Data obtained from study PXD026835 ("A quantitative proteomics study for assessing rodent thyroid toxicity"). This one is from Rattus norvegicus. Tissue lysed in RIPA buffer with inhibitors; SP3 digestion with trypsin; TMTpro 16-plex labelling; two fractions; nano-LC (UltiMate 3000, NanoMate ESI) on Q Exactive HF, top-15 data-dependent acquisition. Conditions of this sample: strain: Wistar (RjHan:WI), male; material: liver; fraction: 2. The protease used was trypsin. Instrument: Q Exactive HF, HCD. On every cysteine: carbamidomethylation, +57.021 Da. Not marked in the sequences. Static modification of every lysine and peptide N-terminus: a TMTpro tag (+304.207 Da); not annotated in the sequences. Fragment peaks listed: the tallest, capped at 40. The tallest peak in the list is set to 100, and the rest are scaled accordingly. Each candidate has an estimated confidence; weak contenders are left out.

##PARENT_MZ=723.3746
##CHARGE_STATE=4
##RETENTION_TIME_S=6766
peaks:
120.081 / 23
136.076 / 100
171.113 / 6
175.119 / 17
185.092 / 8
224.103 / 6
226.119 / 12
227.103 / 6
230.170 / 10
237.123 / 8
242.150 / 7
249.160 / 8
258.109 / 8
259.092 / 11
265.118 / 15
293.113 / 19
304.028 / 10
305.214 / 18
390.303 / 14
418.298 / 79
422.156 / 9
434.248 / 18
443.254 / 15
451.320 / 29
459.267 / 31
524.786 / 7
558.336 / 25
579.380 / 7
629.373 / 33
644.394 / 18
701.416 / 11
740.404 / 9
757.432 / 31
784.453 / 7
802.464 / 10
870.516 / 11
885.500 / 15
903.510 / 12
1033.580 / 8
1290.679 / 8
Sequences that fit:
  LPEGTTYEEYLGAEYLQAVGNIR (prob. 99%)
Chemical formula: C124[13C]7H201N29[15N]2O42; Calculated mass: 2889.4721 Da; Bonds covered: 13 of 22; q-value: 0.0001; Measured neutral mass: 2889.469 Da
Fragment annotation: 175.119 = y1 | 459.267 = y4 | 558.336 = y5 | 629.373 = y6 | 757.432 = y7 | 870.516 = y8 | 1033.580 = y9 | 1290.679 = y12 | 418.298 = b1 | 644.394 = b3 | 701.416 = b4 | 802.464 = b5 | 903.510 = b6 | 740.404 = y7-NH3 | 784.453 = b5-H2O | 885.500 = b6-H2O | 390.303 = a1 | 171.113 = int(LG) | 227.103 = int(PE) | 237.123 = int(TY-CO) | 242.150 = int(LQ) | 258.109 = int(GAE) | 259.092 = int(EE) | 265.118 = int(TY) | 293.113 = int(YE) | 422.156 = int(YEE) | 136.076 = Y immonium | 305.214 = whole tag